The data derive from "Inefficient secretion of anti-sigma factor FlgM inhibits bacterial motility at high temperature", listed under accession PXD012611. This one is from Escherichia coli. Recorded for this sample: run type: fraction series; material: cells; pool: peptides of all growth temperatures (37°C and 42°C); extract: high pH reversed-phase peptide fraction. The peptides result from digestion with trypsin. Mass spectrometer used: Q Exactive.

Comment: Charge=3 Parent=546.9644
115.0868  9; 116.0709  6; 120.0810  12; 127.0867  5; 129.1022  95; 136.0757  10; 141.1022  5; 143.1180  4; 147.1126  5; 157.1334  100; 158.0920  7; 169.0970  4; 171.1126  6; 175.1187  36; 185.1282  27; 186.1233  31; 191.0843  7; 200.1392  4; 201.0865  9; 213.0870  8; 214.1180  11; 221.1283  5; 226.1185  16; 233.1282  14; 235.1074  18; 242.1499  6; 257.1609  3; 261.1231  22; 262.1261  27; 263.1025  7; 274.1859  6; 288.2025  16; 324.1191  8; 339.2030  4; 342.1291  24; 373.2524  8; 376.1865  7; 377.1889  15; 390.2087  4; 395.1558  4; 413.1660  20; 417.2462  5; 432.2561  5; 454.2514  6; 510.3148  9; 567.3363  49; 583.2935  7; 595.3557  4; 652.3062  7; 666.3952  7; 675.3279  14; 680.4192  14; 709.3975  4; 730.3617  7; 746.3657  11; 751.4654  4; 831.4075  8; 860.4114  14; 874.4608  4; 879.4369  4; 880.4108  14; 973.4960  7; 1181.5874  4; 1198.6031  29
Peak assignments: 157.1334 a2, 158.0920 y1-NH3, 175.1187 y1, 185.1282 b2, 242.1499 b3, 257.1609 internal GAK, 288.2025 y2, 339.2030 internal PQI, 417.2462 y3, 666.3952 b7, 675.3279 y5, 746.3657 y6, 860.4114 y7, 973.4960 y8, 1181.5874 y10-NH3, 1198.6031 y10
Call: ALGAKPQINAEEEIR (99%)
Theoretical neutral mass: 1637.8737 Da
Mass error: -1.4 ppm
Matched intensity: 33%
Cleavages seen: 10 of 14
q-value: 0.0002
Organism: Escherichia coli
Order not fixed by the main ion series: A1-L2, A4-K5, P6-Q7
Likely co-fragmented peptide: DFTFEAAHR (2+, m/z 547.26): 263.1025 b2, 454.2514 y4, 583.2935 y5, 730.3617 y6, 831.4075 y7